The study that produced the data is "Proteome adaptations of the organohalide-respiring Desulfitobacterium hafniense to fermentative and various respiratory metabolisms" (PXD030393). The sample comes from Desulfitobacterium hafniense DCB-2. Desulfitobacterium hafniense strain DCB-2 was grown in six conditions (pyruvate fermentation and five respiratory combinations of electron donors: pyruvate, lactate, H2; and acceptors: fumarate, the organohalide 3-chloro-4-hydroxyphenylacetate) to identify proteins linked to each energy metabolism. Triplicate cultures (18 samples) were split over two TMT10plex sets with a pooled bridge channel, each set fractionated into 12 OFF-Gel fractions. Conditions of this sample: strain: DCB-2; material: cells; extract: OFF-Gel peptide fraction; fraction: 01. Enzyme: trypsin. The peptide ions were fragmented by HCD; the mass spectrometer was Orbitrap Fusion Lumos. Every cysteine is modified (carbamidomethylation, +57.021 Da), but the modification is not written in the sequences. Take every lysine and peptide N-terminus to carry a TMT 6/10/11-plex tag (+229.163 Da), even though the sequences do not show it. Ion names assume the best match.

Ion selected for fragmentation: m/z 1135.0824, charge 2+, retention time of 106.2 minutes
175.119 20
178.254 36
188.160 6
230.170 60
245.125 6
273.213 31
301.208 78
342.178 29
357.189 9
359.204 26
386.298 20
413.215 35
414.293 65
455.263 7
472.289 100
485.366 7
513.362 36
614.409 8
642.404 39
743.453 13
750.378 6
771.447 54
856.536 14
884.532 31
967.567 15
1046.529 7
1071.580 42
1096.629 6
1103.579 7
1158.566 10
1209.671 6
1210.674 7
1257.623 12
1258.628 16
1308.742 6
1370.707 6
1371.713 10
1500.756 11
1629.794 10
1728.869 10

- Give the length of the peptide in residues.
  A total of 17 residues.

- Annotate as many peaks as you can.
  y1 +R 175.119
y3 +PS 359.204
y4 +L 472.289
y6 +YD 750.378
b1 +A 301.208
b2 +I 414.293
b3 +V 513.362
b4 +E 642.404
b5 +E 771.447
b6 +I 884.532
y2-NH3 245.125
y3-NH3 342.178
y4-NH3 455.263
y9-CH4SO 1046.529
b7-CH4SO 967.567
b9-CH4SO 1209.671
b10-CH4SO 1308.742
a1 273.213
a2 386.298
a3 485.366
a4 614.409
a5 743.453
a6 856.536
cleaved tag 230.170
b9-CH4SO 13C 1210.674

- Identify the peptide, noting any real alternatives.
  - AIVEEIM(+15.99)QNVM(+15.99)YDLPSR - near certain, 99%